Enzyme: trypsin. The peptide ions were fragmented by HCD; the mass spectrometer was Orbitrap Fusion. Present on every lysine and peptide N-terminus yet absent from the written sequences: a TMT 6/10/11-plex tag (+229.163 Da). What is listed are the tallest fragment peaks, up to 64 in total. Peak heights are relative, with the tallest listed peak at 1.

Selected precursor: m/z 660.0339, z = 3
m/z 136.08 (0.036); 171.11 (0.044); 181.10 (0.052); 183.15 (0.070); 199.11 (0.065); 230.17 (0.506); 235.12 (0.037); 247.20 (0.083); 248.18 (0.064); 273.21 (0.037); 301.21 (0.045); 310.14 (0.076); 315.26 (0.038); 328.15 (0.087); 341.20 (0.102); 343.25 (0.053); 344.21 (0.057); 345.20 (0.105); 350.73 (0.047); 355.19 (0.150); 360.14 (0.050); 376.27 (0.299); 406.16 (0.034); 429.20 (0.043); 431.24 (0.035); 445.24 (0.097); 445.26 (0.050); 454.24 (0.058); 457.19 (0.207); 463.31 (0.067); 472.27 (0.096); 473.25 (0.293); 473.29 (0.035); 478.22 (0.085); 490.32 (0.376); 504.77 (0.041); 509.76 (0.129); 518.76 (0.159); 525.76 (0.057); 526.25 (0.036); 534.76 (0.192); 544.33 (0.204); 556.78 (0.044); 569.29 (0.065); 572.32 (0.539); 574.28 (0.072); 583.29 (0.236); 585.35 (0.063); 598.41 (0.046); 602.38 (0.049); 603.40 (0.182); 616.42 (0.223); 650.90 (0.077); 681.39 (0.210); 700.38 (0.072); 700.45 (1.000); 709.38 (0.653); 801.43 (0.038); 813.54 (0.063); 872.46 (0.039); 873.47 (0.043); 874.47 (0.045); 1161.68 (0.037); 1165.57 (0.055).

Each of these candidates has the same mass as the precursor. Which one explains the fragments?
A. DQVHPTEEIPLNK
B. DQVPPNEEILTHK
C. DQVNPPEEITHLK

Answer: A

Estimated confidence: highly likely, 90%
Assignments: 171.11 is int PT-28, 181.10 is int PT-18, 199.11 is int PT, 230.17 is tag ion, 235.12 is int HP, 310.14 is int PTE-18, 328.15 is int PTE, 345.20 is b1, 350.73 is y4^2, 355.19 is b4^2, 360.14 is int TEE, 376.27 is y1, 445.24 is b6-18^2, 445.26 is a2, 454.24 is b6^2, 457.19 is int PTEE, 473.25 is b2, 473.29 is y2-17, 490.32 is y2, 509.76 is b7-18^2, 518.76 is b7^2, 544.33 is a3, 572.32 is b3, 574.28 is b8-18^2, 583.29 is b8^2, 603.40 is y3, 681.39 is a4, 700.45 is y4, 709.38 is b4, 813.54 is y5, 1165.57 is b8